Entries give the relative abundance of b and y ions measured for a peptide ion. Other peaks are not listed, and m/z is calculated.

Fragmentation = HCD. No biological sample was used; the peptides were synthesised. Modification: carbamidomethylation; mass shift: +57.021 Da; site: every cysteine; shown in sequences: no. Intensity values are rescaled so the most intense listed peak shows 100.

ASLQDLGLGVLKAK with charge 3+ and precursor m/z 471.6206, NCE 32
147.113;16.3 [y1]
159.076;29.9 [b2]
218.150;18.0 [y2]
308.213;15.4 [y6++]
346.245;25.0 [y3]
393.266;18.2 [y8++]
449.808;14.7 [y9++]
459.329;50.1 [y4]
507.321;26.9 [y10++]
515.246;9.0 [b5]
558.397;13.8 [y5]
571.351;24.6 [y11++]
615.419;100.0 [y6]
627.893;25.4 [y12++]
671.409;13.5 [y13++]
685.352;12.0 [b7]
728.503;10.1 [y7]
785.524;56.2 [y8]
898.608;13.1 [y9]
1013.635;30.8 [y10]

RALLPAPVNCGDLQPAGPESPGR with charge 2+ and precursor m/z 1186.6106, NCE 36
175.119;16.2 [y1]
329.193;21.8 [y3]
341.230;6.9 [b3]
416.225;58.3 [y4]
454.314;23.7 [b4]
622.404;12.7 [b6]
642.321;9.8 [y6]
699.342;12.2 [y7]
867.432;30.7 [y9]
1108.560;100.0 [y22++]
1108.575;100.0 [y11]
1264.647;78.2 [b12]
1377.731;7.3 [b13]
1505.789;21.2 [b14]
1730.901;7.0 [b17]
1750.818;7.6 [y17]
1918.908;11.1 [y19]
1956.996;8.7 [b19]

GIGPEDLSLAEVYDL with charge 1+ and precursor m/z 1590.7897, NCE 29
325.187;3.2 [b4]
410.192;11.8 [y3]
454.230;27.4 [b5]
509.261;7.9 [y4]
569.257;65.0 [b6]
682.341;77.5 [b7]
709.340;8.7 [y6]
769.373;78.7 [b8]
882.457;73.0 [b9]
909.456;8.9 [y8]
953.494;69.5 [b10]
1022.540;7.3 [y9]
1082.536;100.0 [b11]
1181.605;95.8 [b12]
1344.668;28.6 [b13]
1363.663;9.3 [y12]
1420.684;25.1 [y13]
1459.695;30.5 [b14]

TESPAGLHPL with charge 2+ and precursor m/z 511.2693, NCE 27
132.102;0.9 [y1]
229.155;23.7 [y2]
231.098;100.0 [b2]
304.182;0.5 [y6++]
318.130;28.3 [b3]
352.708;61.2 [y7++]
366.214;12.5 [y3]
396.224;39.2 [y8++]
415.182;0.7 [b4]
445.722;0.6 [b9++]
479.298;2.0 [y4]
486.219;0.7 [b5]
536.319;20.0 [y5]
607.356;22.3 [y6]
656.325;0.9 [b7]
704.409;76.9 [y7]
791.441;91.8 [y8]
793.384;2.1 [b8]
920.484;2.9 [y9]

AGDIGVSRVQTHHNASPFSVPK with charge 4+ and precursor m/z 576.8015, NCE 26
129.066;5.9 [b2]
147.113;2.6 [y1]
244.093;19.0 [b3]
244.166;9.6 [y2]
337.697;1.4 [y6++]
357.177;3.2 [b4]
414.198;1.1 [b5]
513.267;3.6 [b6]
542.283;4.4 [y10++]
542.791;1.3 [b11++]
544.273;2.5 [b16+++]
568.969;1.3 [y15+++]
576.624;100.0 [b17+++]
597.980;7.5 [y16+++]
631.003;8.8 [y17+++]
650.010;79.9 [y18+++]
674.387;2.9 [y6]
687.704;20.7 [y19+++]
726.047;23.8 [y20+++]
745.054;26.5 [y21+++]
815.906;9.9 [b16++]
946.499;2.1 [y9]
981.482;1.3 [b19++]
1083.558;0.9 [y10]